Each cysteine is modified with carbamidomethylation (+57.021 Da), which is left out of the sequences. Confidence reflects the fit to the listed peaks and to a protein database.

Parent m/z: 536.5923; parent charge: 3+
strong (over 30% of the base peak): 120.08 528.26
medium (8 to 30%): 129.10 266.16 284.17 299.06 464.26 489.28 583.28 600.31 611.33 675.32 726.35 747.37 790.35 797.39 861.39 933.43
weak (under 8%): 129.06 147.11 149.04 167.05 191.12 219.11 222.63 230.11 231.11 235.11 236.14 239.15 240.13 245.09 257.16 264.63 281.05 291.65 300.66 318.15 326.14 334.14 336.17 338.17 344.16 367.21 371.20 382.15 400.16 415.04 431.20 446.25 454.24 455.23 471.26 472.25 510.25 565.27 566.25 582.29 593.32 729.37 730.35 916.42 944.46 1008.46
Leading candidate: KQNTQFADFPM[+15.9949]HK [99%]
Modified residues: oxidation on M11
Mass error: -0.7 ppm
Intensity explained: 81%
Bond coverage: 11 of 12
Residues the ladder does not order: K1-Q2
Peak annotations:
120.08,b2-H2O++
528.26,y4
600.31,b5
464.26,y4-CH4SO
284.17,y2
675.32,y5
790.35,y6
129.10,y1-H2O
747.37,b6
583.28,b5-NH3
933.43,b8
726.35,y6-CH4SO
266.16,y2-H2O
797.39,y7-CH4SO
611.33,y5-CH4SO
861.39,y7
730.35,b6-NH3
431.20,y3
582.29,b5-H2O
472.25,b4
944.46,y8-CH4SO
245.09,internal-PM[+15.9949]
454.24,b4-H2O
1008.46,y8
334.14,internal-FAD
147.11,y1
510.25,y4-H2O
382.15,internal-PM[+15.9949]H
338.17,y5++
191.12,internal-FA-CO
240.13,b2-NH3
257.16,b2
344.16,internal-QNT
264.63,y4++
916.42,b8-NH3
291.65,b5-H2O++
455.23,b4-NH3
219.11,internal-FA
371.20,b3
239.15,b2-H2O
300.66,b5++
326.14,internal-QNT-H2O
367.21,y3-CH4SO
230.11,internal-TQ
729.37,b6-H2O

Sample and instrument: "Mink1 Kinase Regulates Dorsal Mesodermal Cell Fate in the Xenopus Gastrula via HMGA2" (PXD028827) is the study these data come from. Taxon: Xenopus tropicalis. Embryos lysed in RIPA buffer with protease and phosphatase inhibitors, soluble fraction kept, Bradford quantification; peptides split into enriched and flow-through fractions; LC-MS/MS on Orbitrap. The sample: material: whole embryo lysate, soluble fraction; genotype: mink1 crispant; treatment: Cas9 with mink1 sgRNA injection; time: stage 11.5. Data acquired on LTQ Orbitrap Elite.